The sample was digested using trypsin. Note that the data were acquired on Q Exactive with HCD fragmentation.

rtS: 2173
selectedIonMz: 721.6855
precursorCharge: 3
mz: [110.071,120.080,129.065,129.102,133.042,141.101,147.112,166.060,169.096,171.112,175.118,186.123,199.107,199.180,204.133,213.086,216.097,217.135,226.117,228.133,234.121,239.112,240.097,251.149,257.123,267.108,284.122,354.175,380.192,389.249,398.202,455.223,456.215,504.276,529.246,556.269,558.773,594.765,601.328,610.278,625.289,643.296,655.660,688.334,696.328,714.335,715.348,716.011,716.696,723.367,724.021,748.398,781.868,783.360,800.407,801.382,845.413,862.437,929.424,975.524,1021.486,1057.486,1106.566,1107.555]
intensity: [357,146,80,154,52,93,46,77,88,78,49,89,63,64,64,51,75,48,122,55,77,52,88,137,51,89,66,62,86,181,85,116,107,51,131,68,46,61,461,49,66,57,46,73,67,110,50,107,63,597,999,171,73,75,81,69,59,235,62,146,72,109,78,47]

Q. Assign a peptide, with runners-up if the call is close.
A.
1. TPQQTSASQQMLNFPDK[Carbamidomethyl]GK (90%)

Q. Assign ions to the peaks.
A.
immonium F	120.080
y1-H2O	129.102
y1	147.112
a2	171.112
y2-H2O	186.123
b2	199.107
y2	204.133
internal-PQQ	354.175
y3	389.249
internal-PDK[Carbamidomethyl]	398.202
b4	455.223
y4	504.276
b5	556.269
y5	601.328
b6-H2O	625.289
b6	643.296
b7-H2O	696.328
b7	714.335
parent-NH3^3	716.011
y6	748.398
b8-H2O	783.360
b8	801.382
y7-NH3	845.413
y7	862.437
b9	929.424
y8	975.524
b10	1057.486
y9	1106.566

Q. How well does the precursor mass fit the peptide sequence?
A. Since the calculated m/z is 721.6881, the error works out to -3.7 ppm.

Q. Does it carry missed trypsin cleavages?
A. Missed cleavages: none.

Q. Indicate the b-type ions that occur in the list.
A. b2, b4, b5, b6, b7, b8, b9 and b10.

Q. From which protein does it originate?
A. SWI/SNF complex subunit SMARCC2 (SMARCC2, Q8TAQ2), residues 548 to 566.